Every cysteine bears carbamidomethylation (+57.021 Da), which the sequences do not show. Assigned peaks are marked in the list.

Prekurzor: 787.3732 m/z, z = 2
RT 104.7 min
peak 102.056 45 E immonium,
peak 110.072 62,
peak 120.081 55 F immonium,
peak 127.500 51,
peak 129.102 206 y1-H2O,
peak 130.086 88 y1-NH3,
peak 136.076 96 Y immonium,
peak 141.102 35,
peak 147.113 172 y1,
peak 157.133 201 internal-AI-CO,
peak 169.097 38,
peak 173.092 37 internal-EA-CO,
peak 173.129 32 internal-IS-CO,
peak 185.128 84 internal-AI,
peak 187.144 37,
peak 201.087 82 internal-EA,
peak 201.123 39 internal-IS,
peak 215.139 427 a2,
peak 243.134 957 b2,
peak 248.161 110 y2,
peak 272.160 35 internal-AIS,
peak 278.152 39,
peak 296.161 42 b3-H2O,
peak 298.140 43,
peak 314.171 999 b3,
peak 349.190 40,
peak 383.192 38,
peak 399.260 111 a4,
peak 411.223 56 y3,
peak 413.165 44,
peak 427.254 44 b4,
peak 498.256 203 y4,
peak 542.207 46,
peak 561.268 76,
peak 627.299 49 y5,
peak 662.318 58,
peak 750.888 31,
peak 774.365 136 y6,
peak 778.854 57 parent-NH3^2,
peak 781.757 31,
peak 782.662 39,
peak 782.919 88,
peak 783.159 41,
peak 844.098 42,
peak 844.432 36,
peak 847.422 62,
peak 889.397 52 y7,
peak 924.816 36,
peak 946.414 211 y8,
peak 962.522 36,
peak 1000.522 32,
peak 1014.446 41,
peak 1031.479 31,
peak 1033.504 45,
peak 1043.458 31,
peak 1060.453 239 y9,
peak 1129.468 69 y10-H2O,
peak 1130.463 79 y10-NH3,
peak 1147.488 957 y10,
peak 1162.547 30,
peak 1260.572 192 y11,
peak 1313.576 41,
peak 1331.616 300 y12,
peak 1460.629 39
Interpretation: IEAISNGDFESYTK, 0.99
Elemental formula: C69H104N16O26; Theoretical neutral mass: 1572.7308 Da; Precursor mass error: +0.7 ppm; Matched intensity: 83%; Backbone bonds with an ion: 12 of 13; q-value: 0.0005; Protein: Calcium/calmodulin-dependent protein kinase type II subunit alpha (CAMK2A, Q9UQM7); Location: 358-371; Precursor neutral mass: 1572.732 Da; Cleavage: one end was not made by the enzyme; Residues the ladder does not order: I1-E2

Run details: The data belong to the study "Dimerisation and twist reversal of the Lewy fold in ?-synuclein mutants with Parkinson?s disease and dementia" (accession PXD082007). Species sampled: Homo sapiens. The sample: material: brain; extract: sarkosyl-insoluble fraction; clinical group: Parkinson's disease; method: label-free LC-MS/MS, Q Exactive Plus. The peptides come from proteins digested with trypsin. Frag. method: HCD.